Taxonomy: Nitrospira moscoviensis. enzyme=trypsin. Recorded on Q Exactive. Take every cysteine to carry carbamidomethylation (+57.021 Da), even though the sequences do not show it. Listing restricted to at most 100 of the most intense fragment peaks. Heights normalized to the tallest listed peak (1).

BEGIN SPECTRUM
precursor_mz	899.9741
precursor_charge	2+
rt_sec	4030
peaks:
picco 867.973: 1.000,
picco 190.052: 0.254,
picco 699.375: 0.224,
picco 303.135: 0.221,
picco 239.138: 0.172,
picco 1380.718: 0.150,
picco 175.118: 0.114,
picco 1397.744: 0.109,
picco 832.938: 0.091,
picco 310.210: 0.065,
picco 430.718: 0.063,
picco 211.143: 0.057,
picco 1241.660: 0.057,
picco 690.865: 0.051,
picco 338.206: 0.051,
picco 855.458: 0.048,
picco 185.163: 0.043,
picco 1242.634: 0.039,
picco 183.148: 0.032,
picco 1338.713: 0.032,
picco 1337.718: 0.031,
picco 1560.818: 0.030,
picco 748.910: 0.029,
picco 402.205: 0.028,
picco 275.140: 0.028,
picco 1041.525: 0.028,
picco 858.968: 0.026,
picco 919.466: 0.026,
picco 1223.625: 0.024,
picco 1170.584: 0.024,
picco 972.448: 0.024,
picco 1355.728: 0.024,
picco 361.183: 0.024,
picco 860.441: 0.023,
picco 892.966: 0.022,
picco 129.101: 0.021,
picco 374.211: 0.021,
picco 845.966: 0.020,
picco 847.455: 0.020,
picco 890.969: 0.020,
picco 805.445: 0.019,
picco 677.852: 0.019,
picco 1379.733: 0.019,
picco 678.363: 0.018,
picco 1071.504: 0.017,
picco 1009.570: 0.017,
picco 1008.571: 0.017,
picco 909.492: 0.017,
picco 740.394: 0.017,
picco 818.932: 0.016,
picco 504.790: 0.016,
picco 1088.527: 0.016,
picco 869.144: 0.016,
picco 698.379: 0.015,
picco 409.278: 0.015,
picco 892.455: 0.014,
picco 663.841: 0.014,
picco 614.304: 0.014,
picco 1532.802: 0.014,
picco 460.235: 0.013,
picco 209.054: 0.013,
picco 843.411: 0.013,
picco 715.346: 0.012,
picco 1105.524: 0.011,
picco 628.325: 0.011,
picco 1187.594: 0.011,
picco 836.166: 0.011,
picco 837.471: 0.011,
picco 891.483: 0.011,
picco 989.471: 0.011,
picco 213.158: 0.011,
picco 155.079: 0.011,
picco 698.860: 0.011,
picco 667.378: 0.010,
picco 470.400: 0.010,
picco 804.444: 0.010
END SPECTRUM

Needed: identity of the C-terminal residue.
The residue is arginine (R).

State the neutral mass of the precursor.
Taking the proton mass 1.00728 off the m/z and then multiplying by 2 gives 1797.934 Da.

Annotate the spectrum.
y1 at 175.118 | int(PI-28) at 183.148 | int(LV-28) at 185.163 | b1 at 190.052 | int(PI) at 211.143 | int(LV) at 213.158 | b2-64 at 239.138 | a2 at 275.140 | b2 at 303.135 | int(LVP) at 310.210 | b3-64 at 338.206 | y3 at 361.183 | a3 at 374.211 | b3 at 402.205 | int(VPIV) at 409.278 | y7^2 at 430.718 | y5-17 at 614.304 | y12-17^2 at 690.865 | y12^2 at 699.375 | y6-17 at 715.346 | y13-17^2 at 740.394 | y13^2 at 748.910 | y14^2 at 805.445 | y7-17 at 843.411 | p-64^2 at 867.973 | p-18^2 at 890.969 | y8-17 at 972.448 | y8 at 989.471 | y9-17 at 1071.504 | y10-17 at 1170.584 | y12-18 at 1379.733 | y12-17 at 1380.718 | y12 at 1397.744

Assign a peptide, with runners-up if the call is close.
- [+42.0106]-M[+15.9949]LVPIVVEQTNRGER: 0.99

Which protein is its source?
ATP-dependent Clp protease proteolytic subunit (clpP, A0A0K2G6Z7), residues 1 to 15.

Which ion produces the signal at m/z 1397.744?
The ion y12 accounts for m/z 1397.744: the last 12 residues (PIVVEQTNRGER), charge 1+.

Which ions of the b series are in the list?
b1, b2 and b3.